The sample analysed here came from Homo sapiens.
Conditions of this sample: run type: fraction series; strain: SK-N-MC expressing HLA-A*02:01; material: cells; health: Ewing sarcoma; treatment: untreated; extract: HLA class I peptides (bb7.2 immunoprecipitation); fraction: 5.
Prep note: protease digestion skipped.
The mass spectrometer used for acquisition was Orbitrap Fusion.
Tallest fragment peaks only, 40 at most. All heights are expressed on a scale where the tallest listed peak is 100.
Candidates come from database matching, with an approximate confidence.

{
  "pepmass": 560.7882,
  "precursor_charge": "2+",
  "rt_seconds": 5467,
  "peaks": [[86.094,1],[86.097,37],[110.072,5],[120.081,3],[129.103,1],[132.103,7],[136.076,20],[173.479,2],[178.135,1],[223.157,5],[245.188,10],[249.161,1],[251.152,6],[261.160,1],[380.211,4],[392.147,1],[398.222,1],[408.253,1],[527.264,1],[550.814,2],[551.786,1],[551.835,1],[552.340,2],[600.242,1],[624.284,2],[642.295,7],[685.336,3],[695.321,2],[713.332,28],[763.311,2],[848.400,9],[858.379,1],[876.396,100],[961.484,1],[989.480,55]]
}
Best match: HLFEDAYLL
Reliability: 99%
Mods: none; Chemical formula: C54H77N11O15; Backbone bonds with an ion: 7 of 8; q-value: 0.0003; From protein: Histone H3-like centromeric protein A (CENPA, P49450); Location: 104-112; Order not shown by the fragments: H1-L2
Fragment assignments:
86.10  immonium L/I
110.07  immonium H
120.08  immonium F
132.10  y1
136.08  immonium Y
223.16  a2
245.19  y2
251.15  b2
261.16  int(LF)
380.21  b3-H2O
392.15  int(FED)
398.22  b3
408.25  y3
527.26  b4
551.79  prec-H2O++
624.28  b5-H2O
642.30  b5
685.34  a6
695.32  b6-H2O
713.33  b6
848.40  a7
858.38  b7-H2O
876.40  b7
961.48  a8
989.48  b8